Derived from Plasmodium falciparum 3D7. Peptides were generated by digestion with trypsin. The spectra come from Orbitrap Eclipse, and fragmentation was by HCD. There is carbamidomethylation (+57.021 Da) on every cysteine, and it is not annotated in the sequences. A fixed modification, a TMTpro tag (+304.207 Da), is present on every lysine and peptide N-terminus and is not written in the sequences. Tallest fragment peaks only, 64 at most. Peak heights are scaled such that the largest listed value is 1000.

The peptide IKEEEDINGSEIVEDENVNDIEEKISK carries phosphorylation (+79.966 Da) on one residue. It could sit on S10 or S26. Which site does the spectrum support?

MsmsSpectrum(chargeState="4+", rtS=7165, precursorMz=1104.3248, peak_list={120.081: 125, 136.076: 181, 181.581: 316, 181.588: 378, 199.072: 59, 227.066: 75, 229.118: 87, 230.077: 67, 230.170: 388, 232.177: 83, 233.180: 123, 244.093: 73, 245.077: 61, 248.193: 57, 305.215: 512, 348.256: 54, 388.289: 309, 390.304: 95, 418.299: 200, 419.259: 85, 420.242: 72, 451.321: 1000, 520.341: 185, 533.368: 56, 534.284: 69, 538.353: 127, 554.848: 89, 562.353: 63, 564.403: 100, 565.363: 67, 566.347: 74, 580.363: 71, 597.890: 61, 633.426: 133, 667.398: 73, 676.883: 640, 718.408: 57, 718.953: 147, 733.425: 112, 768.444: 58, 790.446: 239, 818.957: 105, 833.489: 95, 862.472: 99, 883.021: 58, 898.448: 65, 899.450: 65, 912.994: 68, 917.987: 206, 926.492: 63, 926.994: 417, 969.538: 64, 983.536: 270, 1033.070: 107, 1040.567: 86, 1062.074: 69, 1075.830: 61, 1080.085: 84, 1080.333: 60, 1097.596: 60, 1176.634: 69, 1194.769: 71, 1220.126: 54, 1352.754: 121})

Site = S26; peptide = IKEEEDINGSEIVEDENVNDIEEKIS(+79.97)K. When tested against b11++ at 926.994, b12++ at 983.536 and b13++ at 1033.070, the placement at S26 holds and the placement at S10 does not.

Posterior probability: 99%
Ion assignments: 451.321: y1 +K, 418.299: b1 +I, 554.848: b4++ +KEE, 1352.754: b6 +ED, 676.883: b6++, 733.425: b7++ +I, 790.446: b8++ +N, 818.957: b9++ +G, 862.472: b10++ +S, 926.994: b11++ +E, 983.536: b12++ +I, 1033.070: b13++ +V, 1097.596: b14++ +E, 520.341: y2-H3PO4, 633.426: y3-H3PO4, 533.368: y4-H3PO4++, 1194.769: y5-H3PO4, 597.890: y5-H3PO4++, 718.953: y7-H3PO4++, 833.489: y9-H3PO4++, 883.021: y10-H3PO4++, 1062.074: y13-H3PO4++, 917.987: b11-H2O++, 390.304: a1, 227.066: int ED-H2O, 229.118: int DI, 230.077: int ND, 244.093: int EN, 245.077: int ED, 562.353: int KE, 305.215: tag ion